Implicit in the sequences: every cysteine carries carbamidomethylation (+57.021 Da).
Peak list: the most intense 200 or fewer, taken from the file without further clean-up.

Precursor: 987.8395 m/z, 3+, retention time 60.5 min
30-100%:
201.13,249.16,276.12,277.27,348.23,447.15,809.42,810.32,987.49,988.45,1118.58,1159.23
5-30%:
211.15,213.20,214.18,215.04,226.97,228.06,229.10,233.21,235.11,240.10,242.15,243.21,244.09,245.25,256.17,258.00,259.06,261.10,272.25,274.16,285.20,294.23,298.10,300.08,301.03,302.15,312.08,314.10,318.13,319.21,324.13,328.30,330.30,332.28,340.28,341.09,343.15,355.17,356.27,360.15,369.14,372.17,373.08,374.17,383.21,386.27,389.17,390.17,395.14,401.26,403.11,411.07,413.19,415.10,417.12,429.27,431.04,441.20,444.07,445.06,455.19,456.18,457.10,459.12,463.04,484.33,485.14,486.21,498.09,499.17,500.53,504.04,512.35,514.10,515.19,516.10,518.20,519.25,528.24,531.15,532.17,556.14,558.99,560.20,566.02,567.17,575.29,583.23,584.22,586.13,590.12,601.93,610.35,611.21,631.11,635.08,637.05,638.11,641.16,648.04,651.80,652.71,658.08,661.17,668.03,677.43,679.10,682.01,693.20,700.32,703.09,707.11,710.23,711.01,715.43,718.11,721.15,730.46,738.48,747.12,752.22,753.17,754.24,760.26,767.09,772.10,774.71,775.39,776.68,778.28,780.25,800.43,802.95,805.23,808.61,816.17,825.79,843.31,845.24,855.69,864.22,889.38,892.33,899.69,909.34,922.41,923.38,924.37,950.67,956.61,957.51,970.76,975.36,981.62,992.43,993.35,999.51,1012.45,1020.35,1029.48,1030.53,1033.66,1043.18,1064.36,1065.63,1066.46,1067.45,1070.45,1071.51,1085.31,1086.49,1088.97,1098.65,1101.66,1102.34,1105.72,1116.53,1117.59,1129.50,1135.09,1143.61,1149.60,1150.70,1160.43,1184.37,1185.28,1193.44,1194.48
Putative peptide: IIGAIGHSAAQ[+0.9840]VTAEEVEVYLGGQCLFK, probability 40% or IIGAIGHSAAQVTAEEVEVYLGGQ[+0.9840]CLFK, probability 10% or IIGAIGHSAAQVTAEEVEVYLGGQCLFK isolated at M+1, probability 5% or another sequence or form, probability 45%
Neutral mass: 2960.497 Da
Fragment annotation under the best match:
- 276.12: y2-H2O
- 294.23: y2
- 348.23: y5(2+)
- 355.17: b4
- 567.17: y4
- 809.42: y7
- 922.41: y8
- 1085.31: y9
- 1086.49: y9+i
- 1101.66: b12-H2O

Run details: Material from Bacillus subtilis subsp. subtilis NCIB 3610 = ATCC 6051 = DSM 10 was analysed. The digesting enzyme was trypsin. Ion dissociation was performed by HCD. Expect fragment mass errors of up to 0.5 m/z.